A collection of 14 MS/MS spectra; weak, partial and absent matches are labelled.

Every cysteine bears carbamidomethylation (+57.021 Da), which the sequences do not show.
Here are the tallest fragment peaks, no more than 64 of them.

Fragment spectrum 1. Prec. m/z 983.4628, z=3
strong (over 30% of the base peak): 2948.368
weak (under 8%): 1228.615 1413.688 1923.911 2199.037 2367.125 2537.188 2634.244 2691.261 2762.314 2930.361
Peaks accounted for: 1228.615: y13, 1413.688: y15, 1923.911: y21, 2199.037: y24, 2367.125: y26, 2537.188: y28, 2634.244: y29, 2691.261: y30, 2762.314: y31, 2948.368: prec
Candidate: GEAGPP[Oxidation]GPAGFAGPP[Oxidation]GADGQPGAKGEP[Oxidation]GDTGVK
Assignment confidence: 20%
Other possibilities: GEAGPP[Oxidation]GPAGFAGPP[Oxidation]GADGQP[Oxidation]GAKGEPGDTGVK (15%)
Precursor neutral mass: 2947.367 Da

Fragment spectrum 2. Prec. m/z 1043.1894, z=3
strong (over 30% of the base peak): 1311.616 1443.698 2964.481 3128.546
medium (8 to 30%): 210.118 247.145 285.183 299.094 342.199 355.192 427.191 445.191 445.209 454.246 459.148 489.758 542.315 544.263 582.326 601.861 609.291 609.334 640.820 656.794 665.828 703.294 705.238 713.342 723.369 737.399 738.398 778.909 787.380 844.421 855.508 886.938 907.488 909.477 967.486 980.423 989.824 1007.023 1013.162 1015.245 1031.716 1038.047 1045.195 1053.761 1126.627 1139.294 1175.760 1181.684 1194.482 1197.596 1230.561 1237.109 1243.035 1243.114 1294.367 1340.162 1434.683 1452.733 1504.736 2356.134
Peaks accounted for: 342.199: internal LID, 427.191: b4-H2O, 445.209: b4, 454.246: y9 2+, 609.291: y6, 737.399: y7, 907.488: y9, 1243.114: y24 2+, 1311.616: y13, 1443.698: b14, 2356.134: y23, 2964.481: y29
Candidate: YPPSVVESDAADIVFLIDSSDAVKPDGIAH
Assignment confidence: 90%
Other possibilities: none found
Monoisotopic mass: 3126.5397 Da
Precursor neutral mass: 3126.546 Da

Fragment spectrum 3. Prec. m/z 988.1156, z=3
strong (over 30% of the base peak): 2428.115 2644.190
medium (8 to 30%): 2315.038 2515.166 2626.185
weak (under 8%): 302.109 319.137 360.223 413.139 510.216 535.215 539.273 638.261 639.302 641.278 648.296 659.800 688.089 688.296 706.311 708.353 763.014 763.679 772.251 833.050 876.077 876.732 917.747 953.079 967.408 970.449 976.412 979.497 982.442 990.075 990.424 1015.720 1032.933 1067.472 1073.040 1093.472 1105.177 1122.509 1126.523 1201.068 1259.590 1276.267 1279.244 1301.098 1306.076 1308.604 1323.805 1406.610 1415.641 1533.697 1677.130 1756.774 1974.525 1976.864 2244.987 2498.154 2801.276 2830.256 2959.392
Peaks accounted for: 319.137: y2, 535.215: y4, 648.296: y5, 706.311: y12 2+, 982.442: prec-NH3 3+, 1122.509: b20 2+, 1415.641: b25 2+, 1533.697: b14-H2O, 2315.038: b21, 2428.115: b22, 2515.166: b23, 2626.185: b24-H2O, 2644.190: b24, 2830.256: b25
Candidate: YKDSTSLDQSPTDIPVHEDDALSEWN
Assignment confidence: 65%
Other possibilities: none found
Precursor neutral mass: 2961.325 Da

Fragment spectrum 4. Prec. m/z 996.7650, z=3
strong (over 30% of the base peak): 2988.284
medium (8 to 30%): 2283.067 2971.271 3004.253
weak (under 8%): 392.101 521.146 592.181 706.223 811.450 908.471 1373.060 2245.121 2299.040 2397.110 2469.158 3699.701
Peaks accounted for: 392.101: b3, 521.146: b4, 592.181: b5, 706.223: b6, 811.450: y7, 2283.067: y20, 2397.110: y21, 2988.284: prec
Candidate: CCAEANPPACYGTVLAEFQPLVEEPK with a calcium ion in place of two protons (+37.947 Da) (unlocalised)
Assignment confidence: 40%
Other possibilities: none found
Precursor neutral mass: 2987.273 Da

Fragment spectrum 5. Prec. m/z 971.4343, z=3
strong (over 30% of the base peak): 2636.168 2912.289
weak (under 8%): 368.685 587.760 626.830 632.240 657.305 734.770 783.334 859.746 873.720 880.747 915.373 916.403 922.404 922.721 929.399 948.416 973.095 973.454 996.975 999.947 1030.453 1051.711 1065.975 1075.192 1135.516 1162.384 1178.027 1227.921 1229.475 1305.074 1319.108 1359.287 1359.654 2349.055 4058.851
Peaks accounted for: 657.305: y5, 783.334: b7, 922.404: y24 3+, 999.947: b18 2+, 2636.168: y23, 2912.289: prec
Candidate: FEPGQSHAGVVQYSHN[Deamidated]QMQEHVDMR
Assignment confidence: 20%
Other possibilities: FEPGQSHAGVVQYSHNQ[Deamidated]MQEHVDMR (15%); FEPGQSHAGVVQ[Deamidated]YSHNQMQEHVDMR (10%)
Precursor neutral mass: 2911.281 Da

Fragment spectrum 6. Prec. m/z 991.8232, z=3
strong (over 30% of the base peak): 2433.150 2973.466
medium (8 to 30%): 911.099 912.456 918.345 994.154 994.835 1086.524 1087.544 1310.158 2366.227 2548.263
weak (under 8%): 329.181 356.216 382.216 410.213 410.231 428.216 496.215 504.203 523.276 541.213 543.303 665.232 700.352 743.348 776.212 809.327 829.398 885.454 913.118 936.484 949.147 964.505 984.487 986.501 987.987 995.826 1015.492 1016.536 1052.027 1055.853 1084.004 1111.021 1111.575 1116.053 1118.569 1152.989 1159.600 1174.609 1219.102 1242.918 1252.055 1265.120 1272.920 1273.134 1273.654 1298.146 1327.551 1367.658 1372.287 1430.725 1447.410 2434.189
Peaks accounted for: 428.216: b5, 700.352: y14 2+, 743.348: b8, 885.454: y17 2+, 1052.027: y20 2+, 1087.544: y21 2+, 1116.053: y22 2+, 1265.120: y25-NH3 2+, 2433.150: y24, 2973.466: prec
Candidate: ELGGAIDSGAAYVLEQASSHIGN[Deamidated]STQAAVR
Assignment confidence: 20%
Other possibilities: ELGGAIDSGAAYVLEQ[Deamidated]ASSHIGNSTQAAVR (15%); ELGGAIDSGAAYVLEQASSHIGNSTQ[Deamidated]AAVR (10%)
Precursor neutral mass: 2972.448 Da

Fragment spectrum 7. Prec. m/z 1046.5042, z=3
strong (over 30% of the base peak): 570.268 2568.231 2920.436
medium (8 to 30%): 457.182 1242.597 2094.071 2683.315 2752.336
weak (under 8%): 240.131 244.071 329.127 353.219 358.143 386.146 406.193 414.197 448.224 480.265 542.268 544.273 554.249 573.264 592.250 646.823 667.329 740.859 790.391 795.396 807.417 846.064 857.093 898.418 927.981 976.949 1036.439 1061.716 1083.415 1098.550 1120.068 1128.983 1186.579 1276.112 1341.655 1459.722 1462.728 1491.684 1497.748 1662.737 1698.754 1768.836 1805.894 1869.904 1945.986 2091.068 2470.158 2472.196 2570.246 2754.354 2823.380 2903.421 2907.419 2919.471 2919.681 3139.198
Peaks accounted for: 240.131: internal PAA, 329.127: internal CPA, 353.219: internal PAAL, 386.146: b4, 457.182: b5, 554.249: y4, 570.268: b6, 667.329: b7, 740.859: y14-NH3 2+, 795.396: y6, 1098.550: y9, 1242.597: y11, 1276.112: y23-NH3 2+, 1341.655: y12, 1491.684: b14-H2O, 1497.748: y14, 2568.231: y23, 2752.336: y25, 2823.380: y26, 2903.421: y27-NH3, 2920.436: y27
Candidate: GCPAALPLSNLYETMGVVGSTTTQLYTDR plus a sodium ion in place of a proton (+21.982 Da), site not determined
Assignment confidence: 40%
Other possibilities: none found
Precursor neutral mass: 3136.491 Da

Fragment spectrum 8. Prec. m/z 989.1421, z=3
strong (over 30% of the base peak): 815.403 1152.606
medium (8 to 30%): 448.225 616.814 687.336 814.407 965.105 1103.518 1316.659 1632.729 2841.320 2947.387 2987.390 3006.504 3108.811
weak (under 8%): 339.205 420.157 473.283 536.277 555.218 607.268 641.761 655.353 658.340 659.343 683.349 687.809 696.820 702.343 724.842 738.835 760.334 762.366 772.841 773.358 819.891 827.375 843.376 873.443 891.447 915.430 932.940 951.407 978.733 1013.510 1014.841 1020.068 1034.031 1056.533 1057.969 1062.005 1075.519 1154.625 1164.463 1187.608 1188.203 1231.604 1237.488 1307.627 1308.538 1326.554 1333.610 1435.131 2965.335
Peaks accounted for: 420.157: internal CTSA, 473.283: y4, 536.277: b5, 655.353: a6, 658.340: y11 2+, 683.349: b6, 814.407: y7, 843.376: b7, 1062.005: y18 2+, 1103.518: b9, 1152.606: y10, 1231.604: b10, 1632.729: b14-H2O
Candidate: PLNPNFCFLQCTSAYPLQPEDANLR
Assignment confidence: 90%
Other possibilities: none found
Monoisotopic mass: 2964.3898 Da
Precursor neutral mass: 2964.404 Da

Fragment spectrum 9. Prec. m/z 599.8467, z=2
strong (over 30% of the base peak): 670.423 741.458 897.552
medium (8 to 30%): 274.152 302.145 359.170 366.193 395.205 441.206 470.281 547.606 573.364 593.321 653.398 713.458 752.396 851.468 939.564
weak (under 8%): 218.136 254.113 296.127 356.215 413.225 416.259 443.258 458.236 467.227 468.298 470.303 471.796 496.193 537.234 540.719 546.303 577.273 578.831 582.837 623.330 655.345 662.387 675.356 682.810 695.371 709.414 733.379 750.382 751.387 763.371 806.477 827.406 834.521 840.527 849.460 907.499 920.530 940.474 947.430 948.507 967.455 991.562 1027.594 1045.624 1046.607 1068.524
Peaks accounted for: 274.152: a2, 302.145: b2, 359.170: b3, 441.206: b4-NH3, 443.258: y4-NH3, 458.236: b4, 573.364: y5, 653.398: y6-NH3, 670.423: y6, 741.458: y7, 840.527: y8, 897.552: y9, 1027.594: y10-NH3
Candidate: [Delta:H(2)C(2)]-QFGVAPLTIAR
Assignment confidence: 90%
Other possibilities: none found
Monoisotopic mass: 1197.6870 Da
Precursor neutral mass: 1197.679 Da

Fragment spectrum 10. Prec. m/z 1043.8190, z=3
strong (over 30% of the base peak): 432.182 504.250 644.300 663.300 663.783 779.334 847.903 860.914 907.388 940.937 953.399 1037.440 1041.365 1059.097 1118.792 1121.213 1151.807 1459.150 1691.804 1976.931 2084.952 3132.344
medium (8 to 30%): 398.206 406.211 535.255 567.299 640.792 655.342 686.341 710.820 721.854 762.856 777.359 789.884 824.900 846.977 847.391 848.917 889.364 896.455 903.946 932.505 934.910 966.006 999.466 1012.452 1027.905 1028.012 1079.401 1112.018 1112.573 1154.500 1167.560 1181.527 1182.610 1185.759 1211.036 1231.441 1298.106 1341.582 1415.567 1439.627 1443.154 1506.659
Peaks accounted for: 406.211: y3, 535.255: y4, 663.300: y5, 710.820: b13-H2O 2+, 889.364: y7-H2O, 907.388: y7, 1112.018: b21 2+, 1167.560: b22-H2O 2+, 1298.106: b24 2+, 1506.659: y13-NH3, 1691.804: y15, 1976.931: b19
Candidate: LSEVEHDTMPADLPAIAADFVEDQEVCK
Assignment confidence: 55%
Other possibilities: none found
Precursor neutral mass: 3128.435 Da

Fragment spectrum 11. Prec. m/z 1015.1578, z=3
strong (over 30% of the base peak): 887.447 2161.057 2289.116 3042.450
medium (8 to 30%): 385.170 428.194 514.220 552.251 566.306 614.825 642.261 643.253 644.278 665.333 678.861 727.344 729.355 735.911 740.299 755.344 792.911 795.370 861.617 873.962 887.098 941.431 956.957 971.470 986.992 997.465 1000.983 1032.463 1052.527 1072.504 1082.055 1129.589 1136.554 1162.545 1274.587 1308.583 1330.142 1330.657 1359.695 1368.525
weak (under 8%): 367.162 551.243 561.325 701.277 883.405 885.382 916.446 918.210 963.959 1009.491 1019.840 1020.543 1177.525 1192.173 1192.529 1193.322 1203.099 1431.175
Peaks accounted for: 367.162: b4-H2O, 385.170: b4, 428.194: internal PCIG, 614.825: y12 2+, 642.261: b6, 678.861: y14 2+, 727.344: a7, 755.344: b7, 883.405: b9, 1009.491: prec-NH3 3+, 1052.527: y21 2+, 1072.504: y22-NH3 2+, 1129.589: y11, 1136.554: y24-NH3 2+, 1330.142: y27 2+, 1431.175: y29 2+, 2161.057: y22, 2289.116: y24
Candidate: [Delta:H(2)C(2)]-VGDSPCIGAGGYADNNLGAVSTTGHGESILK
Assignment confidence: 40%
Other possibilities: none found
Precursor neutral mass: 3042.452 Da

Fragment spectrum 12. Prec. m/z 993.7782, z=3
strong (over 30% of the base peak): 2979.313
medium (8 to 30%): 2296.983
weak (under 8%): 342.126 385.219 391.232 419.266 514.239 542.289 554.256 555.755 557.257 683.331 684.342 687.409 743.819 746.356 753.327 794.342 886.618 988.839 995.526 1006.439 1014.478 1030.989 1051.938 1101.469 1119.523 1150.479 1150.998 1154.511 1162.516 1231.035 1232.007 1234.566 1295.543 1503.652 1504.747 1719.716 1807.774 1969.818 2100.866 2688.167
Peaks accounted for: 391.232: b3, 683.331: b5, 743.819: y12-NH3 2+, 1006.439: b17 2+, 1162.516: y9, 1503.652: y12, 1719.716: y14, 1969.818: y16, 2100.866: y17, 2296.983: y19, 2688.167: y22, 2979.313: prec
Candidate: YKVEYPVMYSTDPEN[Deamidated]GHMFNCIQR
Assignment confidence: 85%
Other possibilities: none found
Monoisotopic mass: 2978.3037 Da
Precursor neutral mass: 2978.313 Da

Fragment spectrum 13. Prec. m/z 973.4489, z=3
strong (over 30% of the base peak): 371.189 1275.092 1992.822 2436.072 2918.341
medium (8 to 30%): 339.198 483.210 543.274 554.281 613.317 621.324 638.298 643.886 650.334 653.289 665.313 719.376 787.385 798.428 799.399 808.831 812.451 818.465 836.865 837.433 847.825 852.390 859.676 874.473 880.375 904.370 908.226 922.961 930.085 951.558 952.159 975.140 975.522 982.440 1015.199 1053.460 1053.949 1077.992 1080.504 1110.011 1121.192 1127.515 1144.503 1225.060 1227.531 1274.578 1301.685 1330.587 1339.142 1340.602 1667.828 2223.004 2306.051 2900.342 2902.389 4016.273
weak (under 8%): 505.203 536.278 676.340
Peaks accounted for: 371.189: b3, 613.317: b5, 847.825: y15 2+, 880.375: y7, 904.370: y16 2+, 1053.460: y19 2+, 1077.992: y20-CH4SO 2+, 1080.504: y9, 1110.011: y20 2+, 1144.503: y21-H2O 2+, 1227.531: y10, 1274.578: y23 2+, 1330.587: y24-NH3 2+, 1992.822: y18, 2306.051: y21, 2918.341: prec
Candidate: LQELESLIANLGTGDDM[Oxidation]VTDQAFEDR plus a sodium ion in place of a proton (+21.982 Da), site not determined
Assignment confidence: 40%
Other possibilities: none found
Precursor neutral mass: 2917.325 Da

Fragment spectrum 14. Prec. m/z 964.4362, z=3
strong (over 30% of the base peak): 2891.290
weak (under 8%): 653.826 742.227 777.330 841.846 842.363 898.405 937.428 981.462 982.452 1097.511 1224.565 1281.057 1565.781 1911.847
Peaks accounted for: 742.227: b6, 777.330: b14 2+, 841.846: b15 2+, 898.405: b16 2+, 981.462: y8, 982.452: b18-H2O 2+, 1565.781: y13, 2891.290: prec
Candidate: M[Oxidation]T[Dehydrated]CMGYPGTTLDKVELDAETFAEWK
Assignment confidence: 10%
Other possibilities: MT[Dehydrated]CM[Oxidation]GYPGTTLDKVELDAETFAEWK (5%); M[Oxidation]TCMGYPGTTLD[Dehydrated]KVELDAETFAEWK (5%); M[Oxidation]TCMGYPGTT[Dehydrated]LDKVELDAETFAEWK (5%)
Precursor neutral mass: 2890.287 Da

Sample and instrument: The sample derives from Mus musculus. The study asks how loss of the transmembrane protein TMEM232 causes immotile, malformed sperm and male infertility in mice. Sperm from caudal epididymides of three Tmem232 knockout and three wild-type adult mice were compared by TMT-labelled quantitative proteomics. Protein digestion was performed with trypsin. Spectra were acquired on timsTOF Pro. Charge deconvolution was applied to those fragments whose charge was readable.